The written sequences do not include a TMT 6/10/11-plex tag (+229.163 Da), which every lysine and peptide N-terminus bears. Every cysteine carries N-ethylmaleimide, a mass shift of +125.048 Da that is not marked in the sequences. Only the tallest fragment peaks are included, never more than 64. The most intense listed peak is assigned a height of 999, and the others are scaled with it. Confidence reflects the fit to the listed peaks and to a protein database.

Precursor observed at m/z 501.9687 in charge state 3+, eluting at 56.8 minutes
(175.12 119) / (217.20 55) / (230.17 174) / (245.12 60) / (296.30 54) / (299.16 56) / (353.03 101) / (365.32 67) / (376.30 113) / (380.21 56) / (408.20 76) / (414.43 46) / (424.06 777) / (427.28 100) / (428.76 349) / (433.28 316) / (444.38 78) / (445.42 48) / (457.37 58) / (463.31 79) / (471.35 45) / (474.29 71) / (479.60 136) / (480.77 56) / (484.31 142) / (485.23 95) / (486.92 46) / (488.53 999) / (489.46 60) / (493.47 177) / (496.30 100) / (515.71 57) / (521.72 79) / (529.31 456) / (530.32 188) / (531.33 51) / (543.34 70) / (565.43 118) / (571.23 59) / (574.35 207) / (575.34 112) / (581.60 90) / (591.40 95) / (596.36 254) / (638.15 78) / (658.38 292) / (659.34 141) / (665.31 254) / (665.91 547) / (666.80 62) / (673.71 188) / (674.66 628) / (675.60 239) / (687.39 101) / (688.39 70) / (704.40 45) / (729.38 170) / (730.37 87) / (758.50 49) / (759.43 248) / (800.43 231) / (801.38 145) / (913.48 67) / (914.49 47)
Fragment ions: y1 +R (175.12); y3 +LR (444.38); y4 +F (591.40); y4++ (296.30); y5 +L (704.40); y5++ (353.03); y7++ +AA (424.06); y8++ +E (488.53); y10++ +AD (581.60); b2 +LA (414.43); b3 +D (529.31); b4 +E (658.38); b5 +A (729.38); b5++ (365.32); b6 +A (800.43); b7 +L (913.48); b7++ (457.37); b10++ +FLR (665.31); y3-NH3 (427.28); y4-NH3 (574.35); y5-NH3 (687.39); y6-NH3 (758.50); p-H2O+++ (496.30); b3 M+1 (530.32); b4 M+1 (659.34); b5 M+1 (730.37); b6 M+1 (801.38); b7 M+1 (914.49)
Peptide candidates:
1) LADEAALFLRR, 99%
Chemical formula: C65[13C]4H115N18[15N]O18
Precursor error: +4.7 ppm
Matched intensity: 50%
Source protein: Steryl-sulfatase (Sts, P50427)
Residues the ladder does not order: L9-R10

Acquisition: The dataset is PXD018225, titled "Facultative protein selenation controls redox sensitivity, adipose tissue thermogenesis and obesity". Sample species: Mus musculus. Protease for the digest: trypsin. These are CID spectra acquired on LTQ Orbitrap Velos. Fragment tolerance: 0.5 m/z.